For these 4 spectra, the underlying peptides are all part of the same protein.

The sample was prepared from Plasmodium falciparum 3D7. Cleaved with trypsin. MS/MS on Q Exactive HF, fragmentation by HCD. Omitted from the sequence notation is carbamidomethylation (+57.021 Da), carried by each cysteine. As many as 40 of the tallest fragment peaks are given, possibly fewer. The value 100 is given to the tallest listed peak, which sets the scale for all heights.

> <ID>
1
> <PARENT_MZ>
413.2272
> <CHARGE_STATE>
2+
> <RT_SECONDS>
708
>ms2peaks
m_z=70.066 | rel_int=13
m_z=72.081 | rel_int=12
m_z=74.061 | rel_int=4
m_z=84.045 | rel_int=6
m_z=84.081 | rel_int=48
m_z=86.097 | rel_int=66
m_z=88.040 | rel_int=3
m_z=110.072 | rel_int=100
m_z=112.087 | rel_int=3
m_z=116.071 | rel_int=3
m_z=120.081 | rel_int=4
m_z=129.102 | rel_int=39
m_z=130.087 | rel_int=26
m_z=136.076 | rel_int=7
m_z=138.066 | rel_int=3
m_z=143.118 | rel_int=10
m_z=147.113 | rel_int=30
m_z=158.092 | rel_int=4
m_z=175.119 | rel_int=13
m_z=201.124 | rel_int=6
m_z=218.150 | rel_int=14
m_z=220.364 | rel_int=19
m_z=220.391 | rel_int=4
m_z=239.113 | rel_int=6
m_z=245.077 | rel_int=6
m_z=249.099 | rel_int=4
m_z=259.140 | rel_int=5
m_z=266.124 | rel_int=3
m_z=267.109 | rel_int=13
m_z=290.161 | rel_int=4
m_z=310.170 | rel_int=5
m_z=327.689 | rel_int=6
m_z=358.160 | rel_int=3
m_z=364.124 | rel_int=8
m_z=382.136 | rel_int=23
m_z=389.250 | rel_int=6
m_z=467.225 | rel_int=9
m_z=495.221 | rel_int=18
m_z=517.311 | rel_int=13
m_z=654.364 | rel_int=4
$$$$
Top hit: HEDIIAK
Certainty: 98%
Peak assignments: y1 at 147.113, y2 at 218.150, b2 at 267.109, b3 at 382.136, b4 at 495.221, y1-H2O at 129.102, y1-NH3 at 130.087, y2-NH3 at 201.124, b2-H2O at 249.099, b3-H2O at 364.124, a2 at 239.113, a4 at 467.225, internal ED at 245.077, internal EDI at 358.160, imm E-H2O at 84.045, imm K-NH3 at 84.081, imm L/I at 86.097, imm D at 88.040, imm H at 110.072

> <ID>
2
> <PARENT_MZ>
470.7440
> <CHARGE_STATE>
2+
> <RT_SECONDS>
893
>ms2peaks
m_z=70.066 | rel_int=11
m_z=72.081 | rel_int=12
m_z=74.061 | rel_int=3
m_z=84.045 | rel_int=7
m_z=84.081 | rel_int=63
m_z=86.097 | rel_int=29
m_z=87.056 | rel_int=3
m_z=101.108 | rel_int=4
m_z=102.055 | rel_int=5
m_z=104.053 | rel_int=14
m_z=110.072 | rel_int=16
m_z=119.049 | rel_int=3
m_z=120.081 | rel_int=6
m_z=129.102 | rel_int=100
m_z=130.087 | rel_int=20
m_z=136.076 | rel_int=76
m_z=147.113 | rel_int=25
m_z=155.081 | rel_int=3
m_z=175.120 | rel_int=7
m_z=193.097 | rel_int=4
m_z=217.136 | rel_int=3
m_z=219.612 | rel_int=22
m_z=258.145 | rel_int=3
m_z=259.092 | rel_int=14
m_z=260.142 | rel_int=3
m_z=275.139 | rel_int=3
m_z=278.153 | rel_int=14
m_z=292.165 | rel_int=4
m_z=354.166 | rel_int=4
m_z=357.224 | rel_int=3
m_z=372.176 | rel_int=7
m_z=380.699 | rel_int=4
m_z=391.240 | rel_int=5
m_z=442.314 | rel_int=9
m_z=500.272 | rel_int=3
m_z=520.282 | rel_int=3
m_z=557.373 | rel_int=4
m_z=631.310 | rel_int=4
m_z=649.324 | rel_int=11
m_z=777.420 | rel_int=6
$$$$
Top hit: YKEEIMK
Certainty: 99%
Peak assignments: y1 at 147.113, y2 at 278.153, y3 at 391.240, y4 at 520.282, y5 at 649.324, y6 at 777.420, b2 at 292.165, y1-H2O at 129.102, y1-NH3 at 130.087, y2-H2O at 260.142, y5-H2O at 631.310, y6-NH3²⁺ at 380.699, b2-NH3 at 275.139, internal KE at 258.145, internal EE at 259.092, internal EEI-H2O at 354.166, internal EEI at 372.176, internal KEEI at 500.272, imm E-H2O at 84.045, imm K-NH3 at 84.081, imm L/I at 86.097, imm K at 101.108, imm E at 102.055, imm M at 104.053, imm Y at 136.076

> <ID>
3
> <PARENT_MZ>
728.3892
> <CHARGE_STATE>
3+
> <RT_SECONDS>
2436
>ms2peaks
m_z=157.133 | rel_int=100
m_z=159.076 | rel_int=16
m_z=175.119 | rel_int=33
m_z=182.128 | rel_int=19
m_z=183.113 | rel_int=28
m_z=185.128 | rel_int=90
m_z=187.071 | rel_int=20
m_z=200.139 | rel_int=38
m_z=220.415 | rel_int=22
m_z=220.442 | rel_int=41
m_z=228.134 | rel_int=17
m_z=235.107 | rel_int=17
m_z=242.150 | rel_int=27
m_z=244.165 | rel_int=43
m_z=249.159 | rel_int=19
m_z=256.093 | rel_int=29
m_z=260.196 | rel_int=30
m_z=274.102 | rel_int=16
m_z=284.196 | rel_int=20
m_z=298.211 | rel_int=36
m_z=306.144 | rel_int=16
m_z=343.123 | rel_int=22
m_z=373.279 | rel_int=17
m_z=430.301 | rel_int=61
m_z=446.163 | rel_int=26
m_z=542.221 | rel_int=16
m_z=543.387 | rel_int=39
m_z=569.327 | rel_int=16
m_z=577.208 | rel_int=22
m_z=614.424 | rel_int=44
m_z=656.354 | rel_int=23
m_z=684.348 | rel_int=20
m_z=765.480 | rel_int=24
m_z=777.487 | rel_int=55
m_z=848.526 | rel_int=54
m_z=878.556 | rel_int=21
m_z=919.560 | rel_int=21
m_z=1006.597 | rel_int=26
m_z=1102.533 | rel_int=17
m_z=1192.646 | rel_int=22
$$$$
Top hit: AILYSDSAVAGESAAYAIGLLK
Certainty: 99%
Peak assignments: y2 at 260.196, y3 at 373.279, y4 at 430.301, y5 at 543.387, y6 at 614.424, y7 at 777.487, y8 at 848.526, y9 at 919.560, y10 at 1006.597, y12 at 1192.646, b2 at 185.128, b3 at 298.211, a2 at 157.133, internal SA at 159.076, internal GE at 187.071, internal VAG at 228.134, internal AY at 235.107, internal AVA at 242.150, internal DSA-H2O at 256.093, internal DSA at 274.102, internal IGL at 284.196, internal AAY at 306.144

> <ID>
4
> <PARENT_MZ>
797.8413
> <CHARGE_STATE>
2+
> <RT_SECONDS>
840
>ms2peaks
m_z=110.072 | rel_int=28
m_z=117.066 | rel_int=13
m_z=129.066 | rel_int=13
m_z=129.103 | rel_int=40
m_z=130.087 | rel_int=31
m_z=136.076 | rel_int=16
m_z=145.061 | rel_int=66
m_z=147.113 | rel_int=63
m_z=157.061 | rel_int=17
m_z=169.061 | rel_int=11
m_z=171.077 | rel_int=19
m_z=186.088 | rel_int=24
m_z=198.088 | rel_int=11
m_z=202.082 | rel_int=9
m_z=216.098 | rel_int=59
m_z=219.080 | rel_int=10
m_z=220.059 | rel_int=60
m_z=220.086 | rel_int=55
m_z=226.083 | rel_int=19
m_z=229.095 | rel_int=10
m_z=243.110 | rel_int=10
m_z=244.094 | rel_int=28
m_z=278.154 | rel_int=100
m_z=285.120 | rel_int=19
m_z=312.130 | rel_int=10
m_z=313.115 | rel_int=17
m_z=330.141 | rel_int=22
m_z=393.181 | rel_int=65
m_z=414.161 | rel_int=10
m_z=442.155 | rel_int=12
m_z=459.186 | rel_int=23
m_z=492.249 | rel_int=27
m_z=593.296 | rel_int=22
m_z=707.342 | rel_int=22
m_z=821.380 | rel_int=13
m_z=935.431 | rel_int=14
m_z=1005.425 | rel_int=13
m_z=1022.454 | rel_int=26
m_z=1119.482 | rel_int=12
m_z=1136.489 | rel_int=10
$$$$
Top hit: SGANENSNNNTVDMK
Certainty: 99%
Peak assignments: y1 at 147.113, y2 at 278.154, y3 at 393.181, y4 at 492.249, y5 at 593.296, y6 at 707.342, y7 at 821.380, y8 at 935.431, y9 at 1022.454, y10 at 1136.489, b2 at 145.061, b3 at 216.098, b4 at 330.141, b5 at 459.186, y1-H2O at 129.103, y1-NH3 at 130.087, y9-NH3 at 1005.425, y10-NH3 at 1119.482, b3-H2O at 198.088, b4-H2O at 312.130, b4-NH3 at 313.115, b5-NH3 at 442.155, a2 at 117.066, internal GA at 129.066, internal AN at 186.088, internal NS at 202.082, internal NE-H2O at 226.083, internal NN at 229.095, internal GAN at 243.110, internal NE at 244.094

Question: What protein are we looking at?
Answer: 26S proteasome regulatory subunit RPN2, putative (PF3D7_1466300, Q8IKH3).

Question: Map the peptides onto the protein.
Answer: AILYSDSAVAGESAAYAIGLLK (651-672), YKEEIMK (863-869), HEDIIAK (875-881), SGANENSNNNTVDMK (1087-1101).

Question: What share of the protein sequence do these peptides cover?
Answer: Coverage = 51/1172 residues = 4%.